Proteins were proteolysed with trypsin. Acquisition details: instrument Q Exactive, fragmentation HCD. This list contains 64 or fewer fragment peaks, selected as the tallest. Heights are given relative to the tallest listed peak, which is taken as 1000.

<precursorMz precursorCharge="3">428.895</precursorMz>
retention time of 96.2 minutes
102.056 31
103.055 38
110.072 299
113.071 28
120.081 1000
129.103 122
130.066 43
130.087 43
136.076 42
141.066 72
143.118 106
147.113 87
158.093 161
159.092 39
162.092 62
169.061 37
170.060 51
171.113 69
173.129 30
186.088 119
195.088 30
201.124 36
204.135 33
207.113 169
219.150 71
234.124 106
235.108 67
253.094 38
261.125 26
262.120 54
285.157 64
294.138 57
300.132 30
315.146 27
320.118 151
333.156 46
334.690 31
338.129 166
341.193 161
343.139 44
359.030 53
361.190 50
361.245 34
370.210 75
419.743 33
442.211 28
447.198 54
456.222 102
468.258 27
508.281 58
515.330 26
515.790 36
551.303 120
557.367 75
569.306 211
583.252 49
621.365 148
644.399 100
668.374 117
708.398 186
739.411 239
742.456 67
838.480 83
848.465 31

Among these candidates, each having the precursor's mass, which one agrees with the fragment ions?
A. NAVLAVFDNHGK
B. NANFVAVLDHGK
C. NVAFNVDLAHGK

Option B: NANFVAVLDHGK. Per candidate, the matched b and y ions number 5 for A, 15 for B and 6 for C.

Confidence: 0.99
Identified fragments:
110.072 → imm. H
120.081 → imm. F
129.103 → y_1-H2O
130.087 → y_1-NH3
143.118 → internal VA-CO
147.113 → y_1
158.093 → a_2
169.061 → b_2-NH3
171.113 → internal VA
186.088 → b_2
195.088 → internal HG
204.135 → y_2
234.124 → internal NF-CO
253.094 → internal DH
262.120 → internal NF
285.157 → y_5^2
300.132 → b_3
333.156 → internal ANF
334.690 → y_6^2
341.193 → y_3
361.190 → internal NFV
370.210 → y_7^2
419.743 → y_8^2
447.198 → b_4
456.222 → y_4
569.306 → y_5
668.374 → y_6
739.411 → y_7
838.480 → y_8